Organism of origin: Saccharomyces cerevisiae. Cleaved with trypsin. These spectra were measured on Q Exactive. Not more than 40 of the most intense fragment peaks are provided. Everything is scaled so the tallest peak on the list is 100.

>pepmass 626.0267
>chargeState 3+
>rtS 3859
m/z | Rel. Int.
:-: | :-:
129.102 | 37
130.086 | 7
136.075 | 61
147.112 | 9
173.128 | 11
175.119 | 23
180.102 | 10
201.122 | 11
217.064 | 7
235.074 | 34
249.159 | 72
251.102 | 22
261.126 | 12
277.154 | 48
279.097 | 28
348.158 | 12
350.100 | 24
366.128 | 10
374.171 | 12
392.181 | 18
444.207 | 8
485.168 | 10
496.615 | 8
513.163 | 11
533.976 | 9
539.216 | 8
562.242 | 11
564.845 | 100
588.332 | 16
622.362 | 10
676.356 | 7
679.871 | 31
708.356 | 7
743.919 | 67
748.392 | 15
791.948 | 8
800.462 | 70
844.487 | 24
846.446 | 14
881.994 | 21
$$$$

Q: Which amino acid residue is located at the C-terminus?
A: Arginine (R)

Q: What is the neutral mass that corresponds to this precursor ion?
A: Take the m/z, subtract 1.00728, multiply what remains by 3, and you get 1875.058 Da.

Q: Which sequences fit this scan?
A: IYIKDDKRPASTSLLR (confident)

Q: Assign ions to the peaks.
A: imm Y = 136.08; int(SL-CO) = 173.13; y(1) = 175.12; int(SL) = 201.12; a(2) = 249.16; b(2) = 277.15; int(PASTS) = 444.21; y(14)+++ = 533.98; y(10)++ = 564.85; y(15)+++ = 588.33; y(11)++ = 622.36; y(12)++ = 679.87; y(13)++ = 743.92; b(6) = 748.39; y(14)-NH3++ = 791.95; y(14)++ = 800.46; y(8) = 844.49; y(15)++ = 881.99